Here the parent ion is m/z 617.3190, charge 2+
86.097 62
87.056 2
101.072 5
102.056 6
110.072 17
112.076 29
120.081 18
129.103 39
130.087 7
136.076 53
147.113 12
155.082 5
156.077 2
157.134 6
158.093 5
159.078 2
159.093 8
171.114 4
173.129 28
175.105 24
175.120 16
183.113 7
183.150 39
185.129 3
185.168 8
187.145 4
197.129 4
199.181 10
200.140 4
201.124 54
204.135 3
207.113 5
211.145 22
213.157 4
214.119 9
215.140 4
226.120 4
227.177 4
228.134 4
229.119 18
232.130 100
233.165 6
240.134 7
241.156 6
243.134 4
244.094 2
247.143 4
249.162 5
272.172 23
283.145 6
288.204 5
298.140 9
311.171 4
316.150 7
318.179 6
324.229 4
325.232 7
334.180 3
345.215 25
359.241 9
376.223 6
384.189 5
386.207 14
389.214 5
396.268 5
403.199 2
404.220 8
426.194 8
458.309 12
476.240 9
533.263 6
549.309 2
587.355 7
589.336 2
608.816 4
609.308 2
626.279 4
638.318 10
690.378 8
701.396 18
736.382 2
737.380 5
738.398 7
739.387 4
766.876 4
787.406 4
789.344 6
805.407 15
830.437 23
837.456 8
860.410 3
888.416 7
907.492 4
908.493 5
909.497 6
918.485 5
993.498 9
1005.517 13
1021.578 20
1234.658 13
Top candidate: DLSLDTLSAGNK
How sure: very strong
Close rivals: -
Modified residues: none | Chemical formula: C51H88N14O21 | Monoisotopic mass: 1232.6248 Da | Mass error: -1.1 ppm | Bonds covered: 9 of 11 | Species: Sordaria macrospora | Precursor neutral mass: 1232.623 Da | Residues whose order the peaks leave open: D1-L2, G10-N11
Explained peaks: 86.097 = immonium L/I, 87.056 = immonium N, 129.103 = y1-H2O, 130.087 = y1-NH3, 147.113 = y1, 201.124 = a2, 229.119 = b2, 298.140 = b3-H2O, 316.150 = b3, 318.179 = y3, 389.214 = y4, 403.199 = y8 2+, 476.240 = y5, 589.336 = y6, 608.816 = p-NH3 2+, 690.378 = y7, 787.406 = y8-H2O, 805.407 = y8, 918.485 = y9, 1005.517 = y10

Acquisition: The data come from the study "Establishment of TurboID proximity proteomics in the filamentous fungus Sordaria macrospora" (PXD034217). Sample organism: Sordaria macrospora. Conditions of this sample: material: mycelium; medium: Sordaria Westergaard's medium with 50 nM biotin and 40 mg/L arginine; time: 4 days growth; treatment: biotin boost 10 µM, 30 min; extract: biotin affinity purification (Strep-Tactin). For digestion, trypsin was used. Data acquired on Q Exactive HF. The peak lists were processed by MaxQuant, which moves fragments of known charge to their 1+ m/z.